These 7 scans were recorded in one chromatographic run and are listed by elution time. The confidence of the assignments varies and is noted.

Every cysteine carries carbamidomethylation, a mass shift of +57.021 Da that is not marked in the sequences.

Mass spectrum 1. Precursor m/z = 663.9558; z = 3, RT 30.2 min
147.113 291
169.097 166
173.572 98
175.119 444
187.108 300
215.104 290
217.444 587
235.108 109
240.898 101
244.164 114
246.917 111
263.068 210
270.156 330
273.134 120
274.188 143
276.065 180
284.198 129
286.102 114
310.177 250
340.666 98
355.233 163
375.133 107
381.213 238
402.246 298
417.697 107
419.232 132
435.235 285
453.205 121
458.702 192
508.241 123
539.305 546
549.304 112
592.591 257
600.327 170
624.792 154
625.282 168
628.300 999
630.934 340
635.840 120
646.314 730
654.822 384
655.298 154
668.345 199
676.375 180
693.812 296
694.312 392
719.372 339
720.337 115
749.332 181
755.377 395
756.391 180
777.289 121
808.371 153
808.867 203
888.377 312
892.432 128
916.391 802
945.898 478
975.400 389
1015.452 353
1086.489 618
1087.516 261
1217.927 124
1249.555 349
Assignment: no confident match

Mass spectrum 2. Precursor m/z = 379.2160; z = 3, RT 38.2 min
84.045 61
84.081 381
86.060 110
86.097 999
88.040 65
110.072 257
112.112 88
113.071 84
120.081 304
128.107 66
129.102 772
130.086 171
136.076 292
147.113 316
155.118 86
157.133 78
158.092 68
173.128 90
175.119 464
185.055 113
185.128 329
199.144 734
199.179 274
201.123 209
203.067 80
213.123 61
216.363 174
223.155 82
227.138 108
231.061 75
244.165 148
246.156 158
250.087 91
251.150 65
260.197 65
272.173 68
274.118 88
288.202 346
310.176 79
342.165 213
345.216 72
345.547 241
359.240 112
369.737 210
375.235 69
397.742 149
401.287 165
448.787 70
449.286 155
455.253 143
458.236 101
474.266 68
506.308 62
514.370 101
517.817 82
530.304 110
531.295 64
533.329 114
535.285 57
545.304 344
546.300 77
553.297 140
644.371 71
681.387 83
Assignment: [Delta:H(2)C(2)]-SIDLKDKYK
Assignment confidence: very likely, 85%
Competing matches: none close
Modified residues: an acetaldehyde adduct on the N-terminus | Backbone bonds with an ion: 6 of 8
Fragment annotation: 84.08 immonium K-17, 86.06 a1, 86.10 immonium L/I, 88.04 immonium D, 129.10 y1-18, 130.09 y1-17, 136.08 immonium Y, 147.11 y1, 199.14 a2, 227.14 b2, 310.18 y2, 342.17 b3, 397.74 y6^2, 455.25 b4, 535.29 y4-18, 553.30 y4, 681.39 y5

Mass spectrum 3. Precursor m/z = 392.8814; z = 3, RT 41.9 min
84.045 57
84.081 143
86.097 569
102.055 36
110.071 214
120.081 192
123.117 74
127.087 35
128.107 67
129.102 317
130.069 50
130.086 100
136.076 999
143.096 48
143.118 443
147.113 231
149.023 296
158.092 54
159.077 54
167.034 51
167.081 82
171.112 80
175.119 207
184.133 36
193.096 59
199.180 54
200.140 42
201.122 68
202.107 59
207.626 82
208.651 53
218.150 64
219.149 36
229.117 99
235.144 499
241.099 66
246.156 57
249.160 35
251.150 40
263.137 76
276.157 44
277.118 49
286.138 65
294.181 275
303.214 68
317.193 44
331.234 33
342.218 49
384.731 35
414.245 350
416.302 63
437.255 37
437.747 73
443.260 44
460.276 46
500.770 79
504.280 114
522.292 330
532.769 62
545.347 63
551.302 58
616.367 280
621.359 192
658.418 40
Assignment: [Delta:H(2)C(2)]-QMQVLHPAAR
Assignment confidence: toss-up, 50%
Competing matches: none close
Fragment annotation: 84.05 immonium Q-17, 86.10 immonium L/I, 110.07 immonium H, 127.09 a1, 158.09 y1-17, 175.12 y1, 207.63 y4^2, 246.16 y2, 276.16 y5^2, 317.19 y3, 414.25 y4, 437.75 y8-17^2, 551.30 y5

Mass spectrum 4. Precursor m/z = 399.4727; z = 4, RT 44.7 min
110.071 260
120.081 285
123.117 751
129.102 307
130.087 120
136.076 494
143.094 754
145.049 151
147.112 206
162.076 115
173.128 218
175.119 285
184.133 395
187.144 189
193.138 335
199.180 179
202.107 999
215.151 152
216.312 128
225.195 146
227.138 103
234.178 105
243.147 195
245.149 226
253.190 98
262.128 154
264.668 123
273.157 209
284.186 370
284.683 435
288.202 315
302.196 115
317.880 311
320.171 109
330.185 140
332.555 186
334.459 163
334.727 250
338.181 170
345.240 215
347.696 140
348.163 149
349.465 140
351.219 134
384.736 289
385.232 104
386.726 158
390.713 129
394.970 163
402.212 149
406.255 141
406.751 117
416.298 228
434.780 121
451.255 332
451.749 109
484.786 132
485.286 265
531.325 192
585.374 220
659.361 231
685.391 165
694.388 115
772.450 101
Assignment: [Delta:H(2)C(2)]-HRPELIEYDKLR
Assignment confidence: toss-up, 55%
Competing matches: none close
Fragment annotation: 110.07 immonium H, 136.08 immonium Y, 175.12 y1, 288.20 y2, 330.19 b5^2, 347.70 y5^2, 386.73 b6^2, 394.97 precursor-18^4, 416.30 y3, 531.33 y4, 659.36 b5, 694.39 y5, 772.45 b6

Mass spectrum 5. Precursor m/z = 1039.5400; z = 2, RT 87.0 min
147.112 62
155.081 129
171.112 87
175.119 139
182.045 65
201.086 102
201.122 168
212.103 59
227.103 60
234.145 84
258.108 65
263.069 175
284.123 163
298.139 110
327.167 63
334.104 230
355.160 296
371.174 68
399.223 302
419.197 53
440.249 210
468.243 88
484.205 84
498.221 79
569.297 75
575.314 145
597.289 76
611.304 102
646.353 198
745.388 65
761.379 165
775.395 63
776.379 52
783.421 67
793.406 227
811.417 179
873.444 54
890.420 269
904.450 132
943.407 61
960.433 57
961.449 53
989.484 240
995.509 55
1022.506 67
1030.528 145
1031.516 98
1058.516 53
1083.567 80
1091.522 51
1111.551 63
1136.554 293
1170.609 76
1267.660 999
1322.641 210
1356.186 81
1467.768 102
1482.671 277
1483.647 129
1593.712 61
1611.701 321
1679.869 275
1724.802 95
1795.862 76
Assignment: [Acetyl]-KLDPDSIPSPIQVIENDR
Assignment confidence: very likely, 85%
Competing matches: none close
Modified residues: acetylation on the N-terminus | Molecular formula: C90H148N24O32 | Backbone bonds with an ion: 9 of 17
Fragment annotation: 171.11 b1, 175.12 y1, 399.22 b3, 597.29 int PDSIPS, 611.30 b5, 745.39 y6, 783.42 a7, 793.41 b7-18, 811.42 b7, 873.44 y7, 995.51 b9, 1030.53 precursor-18^2, 1083.57 y9, 1170.61 y10, 1267.66 y11, 1467.77 y13, 1679.87 y15

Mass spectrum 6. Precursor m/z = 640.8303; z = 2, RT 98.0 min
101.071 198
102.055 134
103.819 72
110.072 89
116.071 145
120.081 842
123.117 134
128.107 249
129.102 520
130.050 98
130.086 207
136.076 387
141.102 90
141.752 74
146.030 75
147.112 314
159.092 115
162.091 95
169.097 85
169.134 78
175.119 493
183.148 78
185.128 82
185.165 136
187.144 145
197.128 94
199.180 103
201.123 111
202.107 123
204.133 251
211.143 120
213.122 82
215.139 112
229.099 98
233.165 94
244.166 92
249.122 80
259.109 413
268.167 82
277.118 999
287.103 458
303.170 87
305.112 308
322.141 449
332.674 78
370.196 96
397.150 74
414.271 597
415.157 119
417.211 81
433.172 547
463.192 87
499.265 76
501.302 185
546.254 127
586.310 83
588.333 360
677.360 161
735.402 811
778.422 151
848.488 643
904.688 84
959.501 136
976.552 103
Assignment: [Acetyl]-DFQLFSSPLGK
Assignment confidence: likely, 75%
Competing matches: none close
Fragment annotation: 101.07 immonium Q, 120.08 immonium F, 129.10 y1-18, 130.05 a1, 130.09 y1-17, 147.11 y1, 183.15 int PL-28, 204.13 y2, 211.14 int PL, 268.17 int PLG, 277.12 a2, 287.10 b2-18, 305.11 b2, 322.14 int FSS, 414.27 y4, 415.16 b3-18, 433.17 b3, 501.30 y5, 546.25 b4, 588.33 y6, 735.40 y7, 848.49 y8, 976.55 y9

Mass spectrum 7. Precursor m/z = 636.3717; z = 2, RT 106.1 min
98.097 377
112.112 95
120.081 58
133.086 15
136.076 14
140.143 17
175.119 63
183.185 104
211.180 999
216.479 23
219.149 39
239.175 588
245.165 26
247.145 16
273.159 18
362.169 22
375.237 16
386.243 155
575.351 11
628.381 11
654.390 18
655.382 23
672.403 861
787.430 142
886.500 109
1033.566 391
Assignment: [Delta:H(2)C(2)]-IVFVDPSLTVR
Assignment confidence: very likely, 85%
Competing matches: none close
Modified residues: an acetaldehyde adduct on the N-terminus | Backbone bonds with an ion: 7 of 10
Fragment annotation: 112.11 a1, 120.08 immonium F, 175.12 y1, 211.18 a2, 219.15 int VF-28, 239.18 b2, 247.15 int VF, 362.17 int FVD, 375.24 y3, 386.24 b3, 575.35 y5, 654.39 y6-18, 655.38 y6-17, 672.40 y6, 787.43 y7, 886.50 y8, 1033.57 y9

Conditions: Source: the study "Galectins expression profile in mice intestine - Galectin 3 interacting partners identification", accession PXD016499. Sample: Mus musculus. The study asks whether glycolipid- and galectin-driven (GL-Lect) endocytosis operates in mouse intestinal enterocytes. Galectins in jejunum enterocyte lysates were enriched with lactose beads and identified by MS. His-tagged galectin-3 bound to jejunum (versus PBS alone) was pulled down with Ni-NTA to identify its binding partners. Sample details: strain: C57BL/6; material: jejunum enterocytes. Cleavage enzyme: trypsin. Fragmentation by HCD.